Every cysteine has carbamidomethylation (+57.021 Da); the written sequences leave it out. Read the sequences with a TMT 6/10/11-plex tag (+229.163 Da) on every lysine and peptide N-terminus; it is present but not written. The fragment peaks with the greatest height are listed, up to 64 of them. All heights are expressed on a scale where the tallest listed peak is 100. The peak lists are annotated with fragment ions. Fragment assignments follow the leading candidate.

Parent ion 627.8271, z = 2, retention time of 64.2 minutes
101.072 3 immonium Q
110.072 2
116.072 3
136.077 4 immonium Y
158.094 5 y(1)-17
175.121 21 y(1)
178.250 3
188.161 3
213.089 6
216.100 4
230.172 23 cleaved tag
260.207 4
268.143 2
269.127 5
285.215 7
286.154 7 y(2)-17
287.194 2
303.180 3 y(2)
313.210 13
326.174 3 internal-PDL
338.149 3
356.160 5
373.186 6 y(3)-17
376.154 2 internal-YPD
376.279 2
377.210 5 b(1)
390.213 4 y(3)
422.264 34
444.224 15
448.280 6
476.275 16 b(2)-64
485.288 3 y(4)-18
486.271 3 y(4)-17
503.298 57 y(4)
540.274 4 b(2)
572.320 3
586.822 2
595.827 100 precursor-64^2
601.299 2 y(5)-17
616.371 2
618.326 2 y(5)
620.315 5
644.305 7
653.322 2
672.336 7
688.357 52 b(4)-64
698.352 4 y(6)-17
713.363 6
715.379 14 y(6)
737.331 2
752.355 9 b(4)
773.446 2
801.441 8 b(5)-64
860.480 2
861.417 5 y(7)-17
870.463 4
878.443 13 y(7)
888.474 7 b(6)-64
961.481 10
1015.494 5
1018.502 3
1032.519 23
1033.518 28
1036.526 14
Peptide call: M(+15.99)YPDLSQR
Chance of being right: 0.99
Elemental formula: C51[13C]4H88N13[15N]O17S
Theoretical neutral mass: 1253.6277 Da
Explained intensity: 61%
Bond coverage: 7 of 7
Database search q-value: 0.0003
Source protein: LexA repressor (lexA, B8FWD3)
Residues: 1-8
Organism: Desulfitobacterium hafniense

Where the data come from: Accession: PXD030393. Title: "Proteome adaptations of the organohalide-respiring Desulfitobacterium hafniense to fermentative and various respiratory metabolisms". The sample was obtained from Desulfitobacterium hafniense DCB-2. For digestion, trypsin was used. Instrument = Orbitrap Fusion Lumos; fragmentation = HCD.